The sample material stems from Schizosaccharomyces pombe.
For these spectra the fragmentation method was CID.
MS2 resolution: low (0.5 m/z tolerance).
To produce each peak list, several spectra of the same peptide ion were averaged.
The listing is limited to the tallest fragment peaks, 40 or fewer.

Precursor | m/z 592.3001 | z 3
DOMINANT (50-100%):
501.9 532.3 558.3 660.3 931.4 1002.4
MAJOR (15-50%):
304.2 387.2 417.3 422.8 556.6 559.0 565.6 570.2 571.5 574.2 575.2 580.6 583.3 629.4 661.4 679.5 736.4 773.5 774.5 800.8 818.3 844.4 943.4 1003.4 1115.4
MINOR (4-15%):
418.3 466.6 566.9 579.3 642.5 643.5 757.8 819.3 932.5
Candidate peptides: {"IPEAEDYIALQDLER": "confident"}
Mods: none
Chemical formula: C78H123N19O28
Theoretical neutral mass: 1773.8785 Da
Explained intensity: 67%
From protein: SWI/SNF and RSC complexes subunit ssr3 (ssr3, Q9P7S3)
Residues the ladder does not order: I1-Y7
Assigned peaks: 304.2 y2 | 387.2 y6²⁺ | 417.3 y3 | 422.8 y7²⁺ | 466.6 b8²⁺ | 501.9 b9²⁺ | 532.3 y4 | 558.3 b10²⁺ | 660.3 y5 | 661.4 y5 iso1 | 736.4 b13²⁺ | 773.5 y6 | 774.5 y6 iso1 | 800.8 b14²⁺ | 818.3 b7 | 819.3 b7 iso1 | 844.4 y7 | 931.4 b8 | 932.5 b8 iso1 | 1002.4 b9 | 1003.4 b9 iso1 | 1115.4 b10